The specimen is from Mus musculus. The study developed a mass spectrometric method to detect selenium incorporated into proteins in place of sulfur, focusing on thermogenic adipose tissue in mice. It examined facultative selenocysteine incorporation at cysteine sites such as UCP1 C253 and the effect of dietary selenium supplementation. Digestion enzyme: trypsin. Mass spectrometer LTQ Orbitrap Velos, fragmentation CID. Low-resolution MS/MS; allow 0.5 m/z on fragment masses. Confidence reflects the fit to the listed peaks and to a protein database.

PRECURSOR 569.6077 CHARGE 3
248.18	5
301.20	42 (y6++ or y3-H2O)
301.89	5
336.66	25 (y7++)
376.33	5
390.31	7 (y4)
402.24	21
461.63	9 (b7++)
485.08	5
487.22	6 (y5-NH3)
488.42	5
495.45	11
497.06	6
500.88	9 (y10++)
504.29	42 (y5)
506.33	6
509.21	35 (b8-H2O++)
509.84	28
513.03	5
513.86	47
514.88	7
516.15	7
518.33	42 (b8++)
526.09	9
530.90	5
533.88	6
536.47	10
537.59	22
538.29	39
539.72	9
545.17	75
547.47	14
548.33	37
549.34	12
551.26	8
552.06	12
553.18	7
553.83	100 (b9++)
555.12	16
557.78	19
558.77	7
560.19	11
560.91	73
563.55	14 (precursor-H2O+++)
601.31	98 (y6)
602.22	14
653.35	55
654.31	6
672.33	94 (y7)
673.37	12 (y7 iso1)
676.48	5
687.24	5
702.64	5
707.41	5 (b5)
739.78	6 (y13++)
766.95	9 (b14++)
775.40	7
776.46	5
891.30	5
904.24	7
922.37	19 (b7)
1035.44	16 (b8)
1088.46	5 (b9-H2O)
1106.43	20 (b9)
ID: NNIHC[Nethylmaleimide]NTIAPNAGSR
ID confidence: 99%
Error: +3.4 ppm; Explained intensity: 48%; Bond coverage: 8 of 14; From protein: Peroxisomal multifunctional enzyme type 2 (Hsd17b4, P51660); Order not shown by the fragments: I3-C5, N6-T7, A12-S14